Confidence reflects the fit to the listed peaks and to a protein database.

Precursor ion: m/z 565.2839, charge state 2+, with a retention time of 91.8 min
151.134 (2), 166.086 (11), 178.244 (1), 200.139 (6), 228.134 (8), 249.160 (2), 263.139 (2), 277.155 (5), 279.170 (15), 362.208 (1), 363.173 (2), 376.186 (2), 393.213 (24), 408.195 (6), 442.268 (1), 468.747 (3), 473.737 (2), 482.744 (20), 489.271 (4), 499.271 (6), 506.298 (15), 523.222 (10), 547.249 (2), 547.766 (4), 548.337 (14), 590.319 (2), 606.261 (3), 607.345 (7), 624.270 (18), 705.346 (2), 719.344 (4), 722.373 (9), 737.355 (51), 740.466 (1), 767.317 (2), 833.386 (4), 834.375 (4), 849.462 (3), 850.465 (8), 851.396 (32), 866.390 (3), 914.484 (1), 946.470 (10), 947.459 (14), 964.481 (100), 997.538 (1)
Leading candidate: IYMDTLNIF
Match probability: 99%
PTMs: none | Molecular formula: C53H80N10O15S | Monoisotopic mass: 1128.5525 Da | Mass error: +0.6 ppm | From protein: Growth hormone-inducible transmembrane protein (GHITM, Q9H3K2) | Residues: 322-330 | Protein's organism: Homo sapiens | Precursor neutral mass: 1128.553 Da | Residues whose order the peaks leave open: I1-Y2
Peaks accounted for:
151.134 2 unassigned
166.086 11 y1+
178.244 1 unassigned
200.139 6 int. LN-CO
228.134 8 int. LN
249.160 2 a2+
263.139 2 unassigned
277.155 5 b2+
279.170 15 y2+
362.208 1 unassigned
363.173 2 unassigned
376.186 2 y3-NH3+
393.213 24 y3+
408.195 6 b3+
442.268 1 int. TLNI
468.747 3 unassigned
473.737 2 unassigned
482.744 20 unassigned
489.271 4 y4-NH3+
499.271 6 unassigned
506.298 15 y4+
523.222 10 b4+
547.249 2 unassigned
547.766 4 unassigned
548.337 14 unassigned
590.319 2 y5-NH3+
606.261 3 b5-H2O+
607.345 7 y5+
624.270 18 b5+
705.346 2 y6-NH3+
719.344 4 b6-H2O+
722.373 9 y6+
737.355 51 b6+
740.466 1 unassigned
767.317 2 unassigned
833.386 4 b7-H2O+
834.375 4 b7-NH3+
849.462 3 unassigned
850.465 8 unassigned
851.396 32 b7+
866.390 3 unassigned
914.484 1 unassigned
946.470 10 b8-H2O+
947.459 14 b8-NH3+
964.481 100 b8+
997.538 1 unassigned

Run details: The sample originates from Homo sapiens. Conditions of this sample: material: CD34-enriched hematopoietic progenitor cells from mobilized blood; clinical group: benign (no hematological malignancy); extract: HLA class I peptides (W6/32 immunoaffinity); method: nano-LC-MS/MS, Orbitrap Fusion Lumos, CID, positive. No enzymatic digestion preceded the measurement of these peptides. Spectra were acquired by CID fragmentation.